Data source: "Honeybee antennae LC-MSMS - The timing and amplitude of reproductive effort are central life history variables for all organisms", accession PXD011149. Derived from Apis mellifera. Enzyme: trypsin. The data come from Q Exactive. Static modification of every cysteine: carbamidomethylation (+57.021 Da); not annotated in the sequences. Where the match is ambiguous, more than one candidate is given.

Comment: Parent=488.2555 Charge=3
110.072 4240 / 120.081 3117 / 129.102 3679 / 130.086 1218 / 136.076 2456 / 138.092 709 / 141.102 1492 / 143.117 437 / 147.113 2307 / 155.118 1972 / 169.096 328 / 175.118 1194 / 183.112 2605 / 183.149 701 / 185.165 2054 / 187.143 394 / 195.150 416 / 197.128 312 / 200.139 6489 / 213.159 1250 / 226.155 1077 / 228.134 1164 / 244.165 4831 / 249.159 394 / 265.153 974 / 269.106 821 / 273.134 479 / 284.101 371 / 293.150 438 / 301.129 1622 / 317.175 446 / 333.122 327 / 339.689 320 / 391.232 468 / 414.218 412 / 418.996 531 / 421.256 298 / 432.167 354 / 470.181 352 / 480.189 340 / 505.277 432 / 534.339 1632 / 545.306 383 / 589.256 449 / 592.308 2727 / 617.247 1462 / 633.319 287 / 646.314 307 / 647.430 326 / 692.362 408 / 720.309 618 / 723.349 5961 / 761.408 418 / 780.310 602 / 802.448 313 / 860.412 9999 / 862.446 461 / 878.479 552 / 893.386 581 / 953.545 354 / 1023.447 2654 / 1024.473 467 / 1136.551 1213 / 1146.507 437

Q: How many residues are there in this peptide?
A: The peptide has 12 residues.

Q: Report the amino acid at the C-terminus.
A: The residue is lysine (K).

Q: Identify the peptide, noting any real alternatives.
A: NLVLYHMSNFPK
ID confidence: 99%

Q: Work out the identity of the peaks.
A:
* 110.072 = imm. H
* 120.081 = imm. F
* 129.102 = y(1)-H2O
* 130.086 = y(1)-NH3
* 136.076 = imm. Y
* 147.113 = y(1)
* 185.165 = internal LV-CO
* 200.139 = a(2)
* 213.159 = internal LV
* 226.155 = y(2)-H2O
* 228.134 = b(2)
* 244.165 = y(2)
* 269.106 = internal HM
* 273.134 = internal YH-CO
* 301.129 = internal YH
* 333.122 = internal MSN
* 391.232 = y(3)
* 432.167 = internal YHM
* 470.181 = internal HMSN
* 480.189 = internal MSNF
* 505.277 = y(4)
* 592.308 = y(5)
* 723.349 = y(6)
* 860.412 = y(7)
* 1136.551 = y(9)

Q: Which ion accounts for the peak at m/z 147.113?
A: At m/z 147.113: y(1), corresponding to the last residue (K), charge 1+.